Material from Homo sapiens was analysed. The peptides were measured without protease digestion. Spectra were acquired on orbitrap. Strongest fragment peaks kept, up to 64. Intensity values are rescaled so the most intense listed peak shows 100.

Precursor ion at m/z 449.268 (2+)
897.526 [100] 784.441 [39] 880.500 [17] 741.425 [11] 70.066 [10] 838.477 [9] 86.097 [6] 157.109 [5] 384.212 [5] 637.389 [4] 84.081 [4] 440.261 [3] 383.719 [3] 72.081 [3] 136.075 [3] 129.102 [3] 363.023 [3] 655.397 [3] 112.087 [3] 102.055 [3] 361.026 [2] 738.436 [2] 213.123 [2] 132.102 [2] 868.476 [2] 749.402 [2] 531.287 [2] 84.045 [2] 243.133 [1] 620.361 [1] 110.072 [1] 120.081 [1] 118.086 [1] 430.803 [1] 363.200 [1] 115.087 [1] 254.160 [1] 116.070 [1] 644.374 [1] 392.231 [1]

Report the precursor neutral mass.
896.521 Da [(m/z − 1.00728) × 2].

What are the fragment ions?
y(1) +L (132.102) | y(5) (531.287) | y(6) +L (644.374) | y(7) +P (741.425) | b(2) +RP (254.160) | b(6) (637.389) | b(7)^2 +E (383.719) | y(2)-H2O (243.133) | b(6)-NH3 (620.361) | b(7)-NH3 (749.402) | parent-H2O^2 (440.261) | parent (897.526) | immonium P (70.066) | immonium E-H2O (84.045) | immonium L/I (86.097) | immonium E (102.055) | immonium R-NH3 (112.087)

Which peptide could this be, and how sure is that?
- RPLGGREL - 0.99